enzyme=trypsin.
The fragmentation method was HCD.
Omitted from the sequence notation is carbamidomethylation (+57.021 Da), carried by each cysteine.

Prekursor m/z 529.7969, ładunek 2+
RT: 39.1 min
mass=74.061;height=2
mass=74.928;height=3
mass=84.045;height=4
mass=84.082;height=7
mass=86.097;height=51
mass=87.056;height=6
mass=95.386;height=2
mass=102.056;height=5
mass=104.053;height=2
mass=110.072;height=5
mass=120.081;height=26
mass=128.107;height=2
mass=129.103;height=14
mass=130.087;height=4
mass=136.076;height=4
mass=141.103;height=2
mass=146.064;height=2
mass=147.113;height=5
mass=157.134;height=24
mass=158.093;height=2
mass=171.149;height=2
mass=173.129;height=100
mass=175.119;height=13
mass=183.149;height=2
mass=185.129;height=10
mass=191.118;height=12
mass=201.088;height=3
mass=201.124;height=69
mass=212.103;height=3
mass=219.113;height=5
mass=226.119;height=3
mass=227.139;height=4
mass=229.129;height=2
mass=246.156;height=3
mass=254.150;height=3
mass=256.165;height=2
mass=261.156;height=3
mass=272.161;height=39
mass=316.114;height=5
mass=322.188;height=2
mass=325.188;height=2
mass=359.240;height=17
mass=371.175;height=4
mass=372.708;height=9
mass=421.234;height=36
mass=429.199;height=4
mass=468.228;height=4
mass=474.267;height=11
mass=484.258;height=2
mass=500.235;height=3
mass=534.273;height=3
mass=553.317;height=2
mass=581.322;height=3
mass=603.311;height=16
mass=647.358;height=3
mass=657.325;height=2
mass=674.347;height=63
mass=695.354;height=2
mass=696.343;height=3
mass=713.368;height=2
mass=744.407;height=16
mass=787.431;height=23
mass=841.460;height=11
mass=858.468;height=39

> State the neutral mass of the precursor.
The neutral mass is 1057.579 Da, from (m/z − 1.00728) × 2.

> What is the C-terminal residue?
R, arginine.

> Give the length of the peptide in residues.
Number of residues: 10.

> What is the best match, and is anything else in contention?
1. SLAIAEDIAR	0.99

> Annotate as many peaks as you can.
{"84.05": "imm. E-H2O", "86.10": "imm. L/I", "102.06": "imm. E", "157.13": "int. LA-CO", "158.09": "y1-NH3", "173.13": "a2", "175.12": "y1", "185.13": "int. LA", "201.09": "int. AE", "201.12": "b2", "229.13": "y2-NH3", "246.16": "y2", "254.15": "b3-H2O", "256.17": "int. AIA", "272.16": "b3", "316.11": "int. AED", "359.24": "y3", "429.20": "int. IAED", "474.27": "y4", "603.31": "y5", "657.33": "y6-NH3", "674.35": "y6", "787.43": "y7", "858.47": "y8"}

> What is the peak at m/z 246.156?
That's y2 at m/z 246.156, in other words the last 2 residues (AR), charge 1+.

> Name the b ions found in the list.
b2 and b3.